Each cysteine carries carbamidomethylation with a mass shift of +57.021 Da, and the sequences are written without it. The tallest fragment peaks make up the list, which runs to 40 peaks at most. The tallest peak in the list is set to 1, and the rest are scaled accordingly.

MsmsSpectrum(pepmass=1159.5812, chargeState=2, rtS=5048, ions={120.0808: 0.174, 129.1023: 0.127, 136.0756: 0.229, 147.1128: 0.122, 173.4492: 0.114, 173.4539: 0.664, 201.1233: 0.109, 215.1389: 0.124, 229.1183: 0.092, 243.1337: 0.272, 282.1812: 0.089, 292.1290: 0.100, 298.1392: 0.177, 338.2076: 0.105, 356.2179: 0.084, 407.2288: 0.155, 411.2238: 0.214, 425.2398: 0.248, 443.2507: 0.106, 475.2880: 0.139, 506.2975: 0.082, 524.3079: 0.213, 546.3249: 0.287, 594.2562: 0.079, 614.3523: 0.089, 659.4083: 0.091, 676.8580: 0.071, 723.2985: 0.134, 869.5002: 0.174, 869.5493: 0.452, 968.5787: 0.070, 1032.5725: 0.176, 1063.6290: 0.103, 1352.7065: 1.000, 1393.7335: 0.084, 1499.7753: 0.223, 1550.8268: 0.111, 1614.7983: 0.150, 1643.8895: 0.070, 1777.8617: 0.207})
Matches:
- AAFYAGCALDFVYPDAGVAIVK - 60%
Measured neutral mass: 2317.148 Da
Identified fragments: immonium F 120.0808; y1-H2O 129.1023; immonium Y 136.0756; y1 147.1128; b7-H2O 723.2985; y9 869.5002; y10 1032.5725; y13 1393.7335; y17-NH3 1777.8617

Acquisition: Organisms in this study: Sulfurospirillum multivorans and Sulfurospirillum cavolei NBRC 109482. Sample conditions: material: cells; extract: crude extract, short SDS gel cleanup. Proteins were subjected to digestion with trypsin. These are HCD spectra acquired on Orbitrap Fusion.